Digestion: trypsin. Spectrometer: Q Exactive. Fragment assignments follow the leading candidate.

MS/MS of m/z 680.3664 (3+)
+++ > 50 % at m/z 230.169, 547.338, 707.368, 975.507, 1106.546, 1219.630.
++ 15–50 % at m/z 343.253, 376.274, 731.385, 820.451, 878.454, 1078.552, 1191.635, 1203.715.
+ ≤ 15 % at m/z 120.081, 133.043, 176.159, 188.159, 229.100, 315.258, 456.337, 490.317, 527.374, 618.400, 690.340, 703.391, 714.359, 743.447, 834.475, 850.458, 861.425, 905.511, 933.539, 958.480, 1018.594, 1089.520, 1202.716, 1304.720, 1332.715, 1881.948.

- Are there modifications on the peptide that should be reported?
  Yes, as follows: a TMT 6/10/11-plex tag on the N-terminus, carbamidomethylation on C10 and a TMT 6/10/11-plex tag on K13.

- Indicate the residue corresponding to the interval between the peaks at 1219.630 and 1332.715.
  A difference of 113.085 is observed; it matches leucine or isoleucine (L/I), residue mass 113.084.

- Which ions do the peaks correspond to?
  y1 = 376.274, y2 = 490.317, y3 = 547.338, y4 = 707.368, y5 = 820.451, y6 = 933.539, b4 = 731.385, b5 = 878.454, b6 = 975.507, b7 = 1106.546, b8 = 1219.630, b9 = 1332.715, y4-NH3 = 690.340, b4-NH3 = 714.359, b5-NH3 = 861.425, b6-NH3 = 958.480, b7-NH3 = 1089.520, a4 = 703.391, a5 = 850.458, a7 = 1078.552, a8 = 1191.635, a9 = 1304.720, int(PM) = 229.100, imm F = 120.081, imm C(cam) = 133.043, cleaved tag = 230.169

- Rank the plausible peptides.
  (+229.16)-DRTEFPMIIC(+57.02)GNK(+229.16)
Match probability: 99%

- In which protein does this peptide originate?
  Small monomeric GTPase (NEMVEDRAFT_v1g187679, A7SAS1), residues 113 to 125.

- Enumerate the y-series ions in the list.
  y1, y2, y3, y4, y5 and y6.